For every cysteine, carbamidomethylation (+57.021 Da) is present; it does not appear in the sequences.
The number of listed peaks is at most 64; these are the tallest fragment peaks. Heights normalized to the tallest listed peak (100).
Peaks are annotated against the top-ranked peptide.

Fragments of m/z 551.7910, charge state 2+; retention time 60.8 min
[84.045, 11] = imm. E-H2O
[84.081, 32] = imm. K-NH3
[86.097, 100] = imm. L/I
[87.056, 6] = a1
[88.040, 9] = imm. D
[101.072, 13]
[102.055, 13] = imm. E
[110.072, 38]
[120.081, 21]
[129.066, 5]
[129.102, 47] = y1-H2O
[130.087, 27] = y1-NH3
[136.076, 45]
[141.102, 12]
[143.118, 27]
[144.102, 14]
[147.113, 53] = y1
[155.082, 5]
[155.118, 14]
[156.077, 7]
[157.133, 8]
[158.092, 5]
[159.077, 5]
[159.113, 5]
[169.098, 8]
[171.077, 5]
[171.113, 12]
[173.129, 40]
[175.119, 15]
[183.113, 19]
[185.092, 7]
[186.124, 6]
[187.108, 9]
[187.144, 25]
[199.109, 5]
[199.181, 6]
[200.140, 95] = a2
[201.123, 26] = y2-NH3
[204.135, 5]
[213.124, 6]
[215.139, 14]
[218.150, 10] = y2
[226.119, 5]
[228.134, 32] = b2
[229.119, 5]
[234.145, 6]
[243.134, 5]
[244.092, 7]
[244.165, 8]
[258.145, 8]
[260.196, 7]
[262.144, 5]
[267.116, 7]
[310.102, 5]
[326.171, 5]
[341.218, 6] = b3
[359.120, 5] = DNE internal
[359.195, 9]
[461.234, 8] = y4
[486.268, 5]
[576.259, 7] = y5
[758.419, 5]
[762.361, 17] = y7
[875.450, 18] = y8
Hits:
#1 NILSVDNEAK - confident
PTMs: none
Elemental formula: C46H79N13O18
Error: +0.8 ppm
Cleavages seen: 6 of 9
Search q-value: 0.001
Source protein: RanBP2-type domain-containing protein (npp-7, P91457)
Protein positions: 53-62
Organism: Caenorhabditis elegans
Measured neutral mass: 1101.567 Da

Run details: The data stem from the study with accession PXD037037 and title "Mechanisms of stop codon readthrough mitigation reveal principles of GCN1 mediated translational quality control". The study covers Caenorhabditis elegans and Homo sapiens. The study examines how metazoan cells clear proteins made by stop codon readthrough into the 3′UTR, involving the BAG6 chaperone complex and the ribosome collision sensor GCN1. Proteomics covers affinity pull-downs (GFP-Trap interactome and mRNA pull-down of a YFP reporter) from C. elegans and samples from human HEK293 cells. The digestion used trypsin. Fragmentation was carried out by HCD, with Q Exactive HF as the instrument.